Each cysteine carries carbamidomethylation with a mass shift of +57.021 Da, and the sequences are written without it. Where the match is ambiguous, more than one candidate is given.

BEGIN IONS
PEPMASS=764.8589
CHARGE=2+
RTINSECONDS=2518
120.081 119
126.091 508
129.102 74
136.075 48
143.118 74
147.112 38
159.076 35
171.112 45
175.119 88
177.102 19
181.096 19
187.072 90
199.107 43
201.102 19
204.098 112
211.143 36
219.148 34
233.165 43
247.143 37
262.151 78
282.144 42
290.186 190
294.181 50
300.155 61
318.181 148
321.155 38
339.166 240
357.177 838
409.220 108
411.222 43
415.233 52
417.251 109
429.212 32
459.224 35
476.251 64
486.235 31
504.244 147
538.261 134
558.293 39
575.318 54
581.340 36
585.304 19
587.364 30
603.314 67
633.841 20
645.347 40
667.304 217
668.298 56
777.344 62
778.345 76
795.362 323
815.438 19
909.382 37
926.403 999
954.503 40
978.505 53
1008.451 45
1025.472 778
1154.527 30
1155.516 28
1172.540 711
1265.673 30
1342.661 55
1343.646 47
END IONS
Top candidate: [Acetyl]-GEKFVMQEEFSR - weak, 60%; alternatively GEK[Acetyl]FVMQEEFSR - very weak, 35%
From protein: Protein disulfide-isomerase A3 (PDIA3, P30101)
Protein positions: 333-344
Explained peaks (first sequence): 926.403 (y7); 357.177 (b3); 1025.472 (y8); 1172.540 (y9); 795.362 (y6); 339.166 (b3-H2O); 667.304 (y5); 504.244 (b4); 538.261 (y4); 120.081 (immonium F); 409.220 (y3); 175.119 (y1); 262.151 (y2); 603.314 (b5); 476.251 (a4); 575.318 (a5); 1008.451 (y8-NH3); 909.382 (y7-NH3); 247.143 (FV internal); 219.148 (FV-CO internal); 486.235 (b4-H2O); 1154.527 (y9-H2O); 1155.516 (y9-NH3); 585.304 (b5-H2O)

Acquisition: Species: Homo sapiens. The peptides come from proteins digested with trypsin. Fragmented by HCD.